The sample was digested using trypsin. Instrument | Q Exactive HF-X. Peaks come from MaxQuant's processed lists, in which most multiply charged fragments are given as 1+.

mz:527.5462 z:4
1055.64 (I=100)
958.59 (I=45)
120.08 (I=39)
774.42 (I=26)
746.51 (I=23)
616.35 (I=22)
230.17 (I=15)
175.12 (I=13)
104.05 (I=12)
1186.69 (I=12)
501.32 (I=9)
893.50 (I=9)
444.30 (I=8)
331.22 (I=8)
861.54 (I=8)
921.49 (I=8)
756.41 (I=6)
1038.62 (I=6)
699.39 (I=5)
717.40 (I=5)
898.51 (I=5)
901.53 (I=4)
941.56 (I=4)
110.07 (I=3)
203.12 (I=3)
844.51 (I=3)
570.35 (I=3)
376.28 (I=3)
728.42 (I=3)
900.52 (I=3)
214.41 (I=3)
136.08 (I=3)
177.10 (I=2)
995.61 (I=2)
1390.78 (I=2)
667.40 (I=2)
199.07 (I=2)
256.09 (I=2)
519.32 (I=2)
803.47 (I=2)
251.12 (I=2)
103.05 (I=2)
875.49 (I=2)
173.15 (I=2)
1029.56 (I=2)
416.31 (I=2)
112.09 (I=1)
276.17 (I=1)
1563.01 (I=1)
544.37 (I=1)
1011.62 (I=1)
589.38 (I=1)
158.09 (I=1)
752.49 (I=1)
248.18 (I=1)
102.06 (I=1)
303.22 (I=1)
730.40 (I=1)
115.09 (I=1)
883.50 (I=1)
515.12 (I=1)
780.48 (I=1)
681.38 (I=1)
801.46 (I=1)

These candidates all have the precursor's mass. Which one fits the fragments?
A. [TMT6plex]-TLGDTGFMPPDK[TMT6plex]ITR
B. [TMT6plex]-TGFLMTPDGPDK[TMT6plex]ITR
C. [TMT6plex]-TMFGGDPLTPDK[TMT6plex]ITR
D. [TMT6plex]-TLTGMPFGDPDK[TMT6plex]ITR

A, which is [TMT6plex]-TLGDTGFMPPDK[TMT6plex]ITR.

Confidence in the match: 99%
Peak assignments:
- y(1) +R, 175.12
- y(2) +T, 276.17
- y(4) +K[TMT6plex]I, 746.51
- y(5) +D, 861.54
- y(6) +P, 958.59
- y(7) +P, 1055.64
- y(8) +M, 1186.69
- y(10) +GF, 1390.78
- b(1) +[TMT6plex]-T, 331.22
- b(2) +L, 444.30
- b(3) +G, 501.32
- b(4) +D, 616.35
- b(5) +T, 717.40
- b(6) +G, 774.42
- b(7) +F, 921.49
- y(1)-NH3, 158.09
- y(5)-NH3, 844.51
- y(6)-NH3, 941.56
- y(7)-NH3, 1038.62
- y(7)-H2O++, 519.32
- b(5)-H2O, 699.39
- b(6)-H2O, 756.41
- a(1), 303.22
- a(2), 416.31
- a(7), 893.50
- internal-PDK[TMT6plex], 570.35
- internal-PPDK[TMT6plex], 667.40
- internal-PPDK[TMT6plex]I, 780.48
- M immonium, 104.05
- R-NH3 immonium, 112.09
- F immonium, 120.08
- whole tag, 230.17